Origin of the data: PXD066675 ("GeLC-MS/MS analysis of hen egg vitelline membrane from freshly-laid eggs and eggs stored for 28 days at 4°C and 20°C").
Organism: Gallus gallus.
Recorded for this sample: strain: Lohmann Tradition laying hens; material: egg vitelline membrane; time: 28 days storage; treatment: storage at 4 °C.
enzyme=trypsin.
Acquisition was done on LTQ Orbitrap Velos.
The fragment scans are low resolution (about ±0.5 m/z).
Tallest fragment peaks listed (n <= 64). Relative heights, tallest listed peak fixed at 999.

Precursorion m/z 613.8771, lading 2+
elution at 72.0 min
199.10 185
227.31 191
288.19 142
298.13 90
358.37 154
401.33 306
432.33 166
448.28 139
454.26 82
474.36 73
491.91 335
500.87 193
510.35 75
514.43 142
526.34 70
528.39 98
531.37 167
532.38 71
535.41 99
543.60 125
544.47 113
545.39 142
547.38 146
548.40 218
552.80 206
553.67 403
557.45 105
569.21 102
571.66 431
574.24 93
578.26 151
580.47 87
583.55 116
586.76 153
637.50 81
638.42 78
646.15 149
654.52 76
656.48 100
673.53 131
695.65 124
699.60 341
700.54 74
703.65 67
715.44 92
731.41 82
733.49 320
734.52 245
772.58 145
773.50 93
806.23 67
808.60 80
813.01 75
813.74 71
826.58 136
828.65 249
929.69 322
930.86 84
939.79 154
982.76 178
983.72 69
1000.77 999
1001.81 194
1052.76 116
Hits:
  IIATEQGLLIR (prob. 99%)
Elemental formula: C55H99N15O16; Residues the ladder does not order: none
Fragment assignments: y_2 +IR 288.19; y_3 +L 401.33; y_4 +L 514.43; y_5 +G 571.66; y_6 +Q 699.60; y_7 +E 828.65; y_8 +T 929.69; y_9 +A 1000.77; y_10 2+ +I 557.45; b_2 +II 227.31; b_5 +ATE 528.39; b_6 +Q 656.48; b_8 +GL 826.58; b_9 +L 939.79; b_10 +I 1052.76; y_9-H2O 2+ 491.91; b_5-H2O 510.35; b_8-H2O 808.60; y_6 isotope 700.54; y_8 isotope 930.86; y_9 isotope 1001.81